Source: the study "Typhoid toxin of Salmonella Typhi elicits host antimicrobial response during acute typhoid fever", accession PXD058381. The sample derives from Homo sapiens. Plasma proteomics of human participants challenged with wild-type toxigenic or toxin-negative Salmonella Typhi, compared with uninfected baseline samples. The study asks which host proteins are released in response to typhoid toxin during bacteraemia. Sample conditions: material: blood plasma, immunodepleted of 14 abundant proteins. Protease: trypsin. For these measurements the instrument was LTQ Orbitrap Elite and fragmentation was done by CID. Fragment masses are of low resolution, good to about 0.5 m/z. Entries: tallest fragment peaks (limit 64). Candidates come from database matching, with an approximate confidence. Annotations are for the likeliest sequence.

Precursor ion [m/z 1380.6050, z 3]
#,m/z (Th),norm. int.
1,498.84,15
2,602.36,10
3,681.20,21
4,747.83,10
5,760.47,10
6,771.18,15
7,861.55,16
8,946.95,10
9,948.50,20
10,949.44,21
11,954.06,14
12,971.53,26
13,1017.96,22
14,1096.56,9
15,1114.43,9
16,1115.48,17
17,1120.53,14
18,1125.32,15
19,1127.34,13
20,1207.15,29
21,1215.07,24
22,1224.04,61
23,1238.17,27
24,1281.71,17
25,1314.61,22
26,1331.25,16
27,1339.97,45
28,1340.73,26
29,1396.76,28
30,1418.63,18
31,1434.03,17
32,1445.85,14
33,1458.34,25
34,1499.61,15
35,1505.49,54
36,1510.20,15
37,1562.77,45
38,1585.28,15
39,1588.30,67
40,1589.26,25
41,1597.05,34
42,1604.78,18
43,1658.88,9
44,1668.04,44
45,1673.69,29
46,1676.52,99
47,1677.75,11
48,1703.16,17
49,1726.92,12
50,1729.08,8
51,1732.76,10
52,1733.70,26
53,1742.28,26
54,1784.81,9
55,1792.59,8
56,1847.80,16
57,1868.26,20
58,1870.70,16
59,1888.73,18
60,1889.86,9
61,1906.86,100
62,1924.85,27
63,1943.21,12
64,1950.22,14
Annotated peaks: 861.55 -> y8; 948.50 -> y9; 1120.53 -> y11; 1906.86 -> y18; 954.06 -> y18 2+; 1017.96 -> y19 2+; 1224.04 -> y23 2+; 1339.97 -> y25 2+; 1505.49 -> y28 2+; 1562.77 -> y29 2+; 1676.52 -> y31 2+; 1742.28 -> y32 2+; 1868.26 -> y34 2+; 1950.22 -> y35 2+; 1597.05 -> b28 2+; 1215.07 -> y23-H2O 2+; 1114.43 -> b9-NH3; 1604.78 -> b13-H2O; 1732.76 -> b15-H2O; 1847.80 -> b16-NH3
Potential peptides: {"QLYDHMIDDSMIC(cam)AGNLQKPGQDTC(cam)QGDSGGPLTC(cam)EK": "90%"}
PTMs: carbamidomethylation on C13, carbamidomethylation on C25 and carbamidomethylation on C35; Formula: C168H267N49O63S5; Error: +3.2 ppm; Share of listed intensity explained: 44%; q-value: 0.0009; Measured neutral mass: 4138.793 Da